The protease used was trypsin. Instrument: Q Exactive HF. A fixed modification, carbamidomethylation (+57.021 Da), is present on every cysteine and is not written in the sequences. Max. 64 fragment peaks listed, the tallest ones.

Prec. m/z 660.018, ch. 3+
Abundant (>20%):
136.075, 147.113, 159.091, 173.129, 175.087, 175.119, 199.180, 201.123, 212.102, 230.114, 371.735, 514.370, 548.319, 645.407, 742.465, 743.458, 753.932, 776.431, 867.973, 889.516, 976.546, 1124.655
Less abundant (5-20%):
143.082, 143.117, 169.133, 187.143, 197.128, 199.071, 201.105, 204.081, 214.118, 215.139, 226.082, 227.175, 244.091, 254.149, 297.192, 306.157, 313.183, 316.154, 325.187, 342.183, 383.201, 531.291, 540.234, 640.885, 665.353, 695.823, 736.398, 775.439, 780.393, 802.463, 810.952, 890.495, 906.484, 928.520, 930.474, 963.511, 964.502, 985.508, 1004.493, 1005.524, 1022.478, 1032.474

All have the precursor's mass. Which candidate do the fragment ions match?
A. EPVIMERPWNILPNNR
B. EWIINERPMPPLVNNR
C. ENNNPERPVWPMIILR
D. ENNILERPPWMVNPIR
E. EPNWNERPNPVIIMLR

Answer: C

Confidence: 0.99
Assignments: imm. W at 159.091, y1 at 175.119, b2-18 at 226.082, b2 at 244.091, int. PMI at 342.183, y6(2+) at 371.735, int. PER at 383.201, y4 at 514.370, y10(2+) at 640.885, y5 at 645.407, y6 at 742.465, y12(2+) at 753.932, y13(2+) at 810.952, y14(2+) at 867.973, b9-18 at 1032.474, y9 at 1124.655